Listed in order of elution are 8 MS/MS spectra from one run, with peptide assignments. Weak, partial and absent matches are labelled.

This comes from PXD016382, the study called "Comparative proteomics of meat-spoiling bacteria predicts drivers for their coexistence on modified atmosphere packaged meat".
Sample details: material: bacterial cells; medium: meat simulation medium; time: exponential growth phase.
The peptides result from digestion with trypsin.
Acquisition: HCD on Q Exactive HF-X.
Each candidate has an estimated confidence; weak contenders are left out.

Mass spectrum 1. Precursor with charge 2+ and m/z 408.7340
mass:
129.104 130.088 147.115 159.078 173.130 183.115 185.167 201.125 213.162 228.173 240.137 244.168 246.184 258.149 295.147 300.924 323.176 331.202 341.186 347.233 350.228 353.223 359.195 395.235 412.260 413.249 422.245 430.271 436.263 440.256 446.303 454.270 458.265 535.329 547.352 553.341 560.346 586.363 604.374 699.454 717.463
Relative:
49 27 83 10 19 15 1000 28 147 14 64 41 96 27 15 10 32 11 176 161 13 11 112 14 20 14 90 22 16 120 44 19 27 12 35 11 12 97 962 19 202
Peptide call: no confident match

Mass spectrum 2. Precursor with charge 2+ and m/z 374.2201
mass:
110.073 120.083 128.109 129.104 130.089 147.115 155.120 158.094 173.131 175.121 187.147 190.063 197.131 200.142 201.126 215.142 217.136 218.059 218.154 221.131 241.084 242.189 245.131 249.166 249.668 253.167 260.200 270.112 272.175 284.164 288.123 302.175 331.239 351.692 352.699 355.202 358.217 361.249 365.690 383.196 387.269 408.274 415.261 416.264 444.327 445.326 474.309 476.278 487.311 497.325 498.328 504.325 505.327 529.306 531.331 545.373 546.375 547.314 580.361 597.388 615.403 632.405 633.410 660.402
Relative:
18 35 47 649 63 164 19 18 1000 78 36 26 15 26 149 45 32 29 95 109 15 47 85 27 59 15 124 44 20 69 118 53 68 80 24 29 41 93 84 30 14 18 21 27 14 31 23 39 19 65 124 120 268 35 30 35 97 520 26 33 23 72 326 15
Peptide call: SIADTLK (98%)
Calculated mass: 746.4174 Da
Source protein: pyridoxal kinase (C122C_1204, A0A9Q3SY40)
Protein positions: 117-123
Residues the ladder does not order: none
Identified fragments:
a2	173.131
y1-H2O	129.104
y5	547.314
y1	147.115
b2	201.126
y2	260.200
int ADT	288.123
y3	361.249
y1-NH3	130.089
y2-H2O	242.189
int ADT-H2O	270.112
y4	476.278
y5-H2O	529.306
y6	660.402

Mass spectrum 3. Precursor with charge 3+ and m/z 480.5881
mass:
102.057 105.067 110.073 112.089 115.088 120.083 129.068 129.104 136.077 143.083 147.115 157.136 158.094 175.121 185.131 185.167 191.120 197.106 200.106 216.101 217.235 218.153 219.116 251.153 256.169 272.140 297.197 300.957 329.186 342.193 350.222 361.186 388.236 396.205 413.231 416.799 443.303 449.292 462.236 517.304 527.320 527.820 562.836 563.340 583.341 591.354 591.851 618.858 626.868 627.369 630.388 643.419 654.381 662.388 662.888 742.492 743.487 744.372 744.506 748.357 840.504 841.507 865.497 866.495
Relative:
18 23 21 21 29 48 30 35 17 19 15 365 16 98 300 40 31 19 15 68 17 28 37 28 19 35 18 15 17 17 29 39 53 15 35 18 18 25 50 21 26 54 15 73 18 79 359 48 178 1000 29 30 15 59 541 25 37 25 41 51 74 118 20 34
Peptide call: none found

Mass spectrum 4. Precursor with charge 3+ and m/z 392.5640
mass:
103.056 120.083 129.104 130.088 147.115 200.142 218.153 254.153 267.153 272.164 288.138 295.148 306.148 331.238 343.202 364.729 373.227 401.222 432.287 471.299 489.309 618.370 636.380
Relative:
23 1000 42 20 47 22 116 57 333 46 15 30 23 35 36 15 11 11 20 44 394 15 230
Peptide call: no confident match

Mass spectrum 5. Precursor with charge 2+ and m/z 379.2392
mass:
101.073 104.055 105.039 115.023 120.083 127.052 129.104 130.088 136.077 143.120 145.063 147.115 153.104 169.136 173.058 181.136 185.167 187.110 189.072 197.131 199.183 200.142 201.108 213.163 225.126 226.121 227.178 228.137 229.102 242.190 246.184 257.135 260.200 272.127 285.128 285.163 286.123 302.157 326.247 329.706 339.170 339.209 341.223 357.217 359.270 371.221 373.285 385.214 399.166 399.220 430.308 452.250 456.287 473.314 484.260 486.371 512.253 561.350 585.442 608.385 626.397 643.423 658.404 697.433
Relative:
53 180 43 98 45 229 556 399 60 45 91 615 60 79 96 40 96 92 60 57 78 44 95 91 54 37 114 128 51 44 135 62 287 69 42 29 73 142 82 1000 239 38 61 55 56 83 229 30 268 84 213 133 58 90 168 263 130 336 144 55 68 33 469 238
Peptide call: VPMGLLK (98%)
Calculated mass: 756.4568 Da
Residues the ladder does not order: none
Identified fragments:
y6++	329.706
y1	147.115
y1-H2O	129.104
y6	658.404
y1-NH3	130.088
y5	561.350
y2	260.200
y3	373.285
y4	430.308
imm M	104.055
int MGL	302.157
int LL	227.178
int PM-CO	201.108
a2	169.136
int LL-CO	199.183
int MG	189.072
b2	197.131
int PM	229.102
y2-H2O	242.190

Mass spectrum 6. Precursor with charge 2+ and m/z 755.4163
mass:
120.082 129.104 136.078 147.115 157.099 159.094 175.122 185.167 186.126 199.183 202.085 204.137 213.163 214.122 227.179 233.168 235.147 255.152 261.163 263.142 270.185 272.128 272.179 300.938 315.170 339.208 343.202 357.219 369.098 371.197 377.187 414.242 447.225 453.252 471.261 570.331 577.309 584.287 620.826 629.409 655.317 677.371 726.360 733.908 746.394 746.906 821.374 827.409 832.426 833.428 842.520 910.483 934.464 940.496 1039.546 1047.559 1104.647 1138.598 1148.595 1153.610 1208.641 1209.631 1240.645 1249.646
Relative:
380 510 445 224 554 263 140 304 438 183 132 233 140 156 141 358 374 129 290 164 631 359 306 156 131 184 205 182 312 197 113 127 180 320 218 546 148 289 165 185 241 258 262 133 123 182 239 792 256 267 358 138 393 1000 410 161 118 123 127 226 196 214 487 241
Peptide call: no peptide assigned

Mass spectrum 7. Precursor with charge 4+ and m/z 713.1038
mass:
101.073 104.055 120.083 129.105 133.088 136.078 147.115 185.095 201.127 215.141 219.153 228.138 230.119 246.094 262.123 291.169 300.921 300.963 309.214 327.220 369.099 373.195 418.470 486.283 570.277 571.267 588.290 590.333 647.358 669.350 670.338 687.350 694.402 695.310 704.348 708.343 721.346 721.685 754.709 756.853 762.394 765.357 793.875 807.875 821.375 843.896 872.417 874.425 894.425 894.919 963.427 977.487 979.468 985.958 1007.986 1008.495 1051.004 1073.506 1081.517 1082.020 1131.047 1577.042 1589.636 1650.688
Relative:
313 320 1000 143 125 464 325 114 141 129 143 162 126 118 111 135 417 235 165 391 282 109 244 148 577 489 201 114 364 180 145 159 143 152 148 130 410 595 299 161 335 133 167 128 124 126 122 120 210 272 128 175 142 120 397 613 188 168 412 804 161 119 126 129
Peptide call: none found

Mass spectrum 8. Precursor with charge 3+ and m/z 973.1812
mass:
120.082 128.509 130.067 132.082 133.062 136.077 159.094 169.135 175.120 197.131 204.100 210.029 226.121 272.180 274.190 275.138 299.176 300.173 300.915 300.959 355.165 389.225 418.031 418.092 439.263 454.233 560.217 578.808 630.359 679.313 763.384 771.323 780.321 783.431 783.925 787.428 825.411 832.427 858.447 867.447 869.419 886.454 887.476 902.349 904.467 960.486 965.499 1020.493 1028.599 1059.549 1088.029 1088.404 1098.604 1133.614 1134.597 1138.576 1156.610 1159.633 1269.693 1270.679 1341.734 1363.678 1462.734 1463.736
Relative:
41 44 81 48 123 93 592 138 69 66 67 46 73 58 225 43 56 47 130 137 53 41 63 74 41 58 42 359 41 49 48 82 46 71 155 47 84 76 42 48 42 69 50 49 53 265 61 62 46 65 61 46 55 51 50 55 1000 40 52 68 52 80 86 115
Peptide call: GYGANNPLVSGYLGVWIPVGASDLQDVR (90%)
Calculated mass: 2916.4770 Da
Source protein: dextransucrase (KIJ07_01180, A0ABS7V231)
Protein positions: 839-866
Residues the ladder does not order: G1-V9, S10-G14, G20-A21, S22-D23, L24-D26
Identified fragments:
y11	1156.610
imm W	159.094
y11++	578.808
y9	960.486
y2	274.190
int PV-CO	169.135
b15 M+1	1463.736
imm Y	136.077
b15	1462.734
b14	1363.678
y7	832.427
y1	175.120
b9	886.454
int PV	197.131
y10	1059.549
int WI-CO	272.180
y12	1269.693
int WI	300.173
b9-NH3	869.419
b6-NH3	560.217
y5	630.359